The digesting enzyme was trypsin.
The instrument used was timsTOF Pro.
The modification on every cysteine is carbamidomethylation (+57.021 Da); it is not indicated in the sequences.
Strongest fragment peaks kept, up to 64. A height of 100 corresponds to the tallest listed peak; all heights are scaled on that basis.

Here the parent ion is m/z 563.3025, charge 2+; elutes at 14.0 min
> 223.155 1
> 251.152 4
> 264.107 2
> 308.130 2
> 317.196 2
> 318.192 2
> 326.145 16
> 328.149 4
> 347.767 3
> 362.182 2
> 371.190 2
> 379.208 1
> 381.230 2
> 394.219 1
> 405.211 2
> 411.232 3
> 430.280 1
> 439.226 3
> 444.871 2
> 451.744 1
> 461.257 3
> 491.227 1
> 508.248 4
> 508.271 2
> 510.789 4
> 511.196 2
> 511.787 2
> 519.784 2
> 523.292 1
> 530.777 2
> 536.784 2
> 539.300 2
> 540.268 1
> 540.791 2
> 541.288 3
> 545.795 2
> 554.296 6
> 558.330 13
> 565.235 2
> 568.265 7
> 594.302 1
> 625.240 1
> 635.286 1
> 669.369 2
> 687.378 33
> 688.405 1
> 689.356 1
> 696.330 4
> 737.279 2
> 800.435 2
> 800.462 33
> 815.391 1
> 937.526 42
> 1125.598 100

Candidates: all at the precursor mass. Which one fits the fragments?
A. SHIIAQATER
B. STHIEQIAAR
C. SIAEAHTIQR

Answer: B
Matching the b and y ions to the spectrum gives 2 for A, 12 for B and 1 for C.

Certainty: near certain, 99%
Peak annotations: {"int. HI-CO": 223.155, "int. HI": 251.152, "b3-H2O+": 308.130, "y3+": 317.196, "b3+": 326.145, "int. IEQ": 371.190, "b7++": 405.211, "a4+": 411.232, "y4+": 430.280, "b4+": 439.226, "int. HIEQ": 508.248, "y9-H2O++": 510.789, "y9++": 519.784, "prec-H2O++": 554.296, "y5+": 558.330, "b5+": 568.265, "y6-H2O+": 669.369, "y6+": 687.378, "b6+": 696.330, "y7+": 800.462, "y8+": 937.526, "prec+": 1125.598}